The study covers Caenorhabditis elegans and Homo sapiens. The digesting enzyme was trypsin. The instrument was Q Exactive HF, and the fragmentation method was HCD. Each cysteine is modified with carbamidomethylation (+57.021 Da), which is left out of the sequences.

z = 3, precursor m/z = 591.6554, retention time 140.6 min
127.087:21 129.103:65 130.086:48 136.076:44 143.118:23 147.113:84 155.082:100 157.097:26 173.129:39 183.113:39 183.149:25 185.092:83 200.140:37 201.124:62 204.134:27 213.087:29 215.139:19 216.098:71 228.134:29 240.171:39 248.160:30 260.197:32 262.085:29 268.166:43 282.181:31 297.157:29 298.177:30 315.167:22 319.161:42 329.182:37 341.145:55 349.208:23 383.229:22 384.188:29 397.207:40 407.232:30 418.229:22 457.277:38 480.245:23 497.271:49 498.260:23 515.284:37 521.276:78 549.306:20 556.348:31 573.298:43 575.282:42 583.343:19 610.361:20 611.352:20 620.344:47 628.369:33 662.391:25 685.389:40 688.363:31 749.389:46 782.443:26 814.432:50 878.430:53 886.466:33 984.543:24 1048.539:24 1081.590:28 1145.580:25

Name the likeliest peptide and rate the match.
LSVTNIPGIEEVNM(ox)IK - 99%

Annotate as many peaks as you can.
147.113 -> y1, 521.276 -> y4, 129.103 -> y1-H2O, 201.124 -> b2, 878.430 -> y7, 814.432 -> y7-CH4SO, 497.271 -> b5-H2O, 130.086 -> y1-NH3, 620.344 -> y5, 749.389 -> y6, 268.166 -> int(IPG), 573.298 -> y10²⁺, 685.389 -> y6-CH4SO, 397.207 -> int(PGIE), 173.129 -> a2, 183.113 -> b2-H2O, 457.277 -> y4-CH4SO, 515.284 -> b5, 329.182 -> int(TNI), 628.369 -> b6, 260.197 -> y2, 282.181 -> b3-H2O, 556.348 -> y5-CH4SO, 407.232 -> y3, 297.157 -> int(VTN-H2O), 1081.590 -> y10-CH4SO, 782.443 -> b8, 1145.580 -> y10, 1048.539 -> y9, 984.543 -> y9-CH4SO, 498.260 -> b5-NH3, 315.167 -> int(VTN), 383.229 -> b4-H2O, 610.361 -> b6-H2O

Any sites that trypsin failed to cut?
Missed cleavages: none.

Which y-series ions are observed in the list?
y1, y2, y3, y4, y5, y6, y7, y9 and y10.

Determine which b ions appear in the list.
b2, b5, b6 and b8.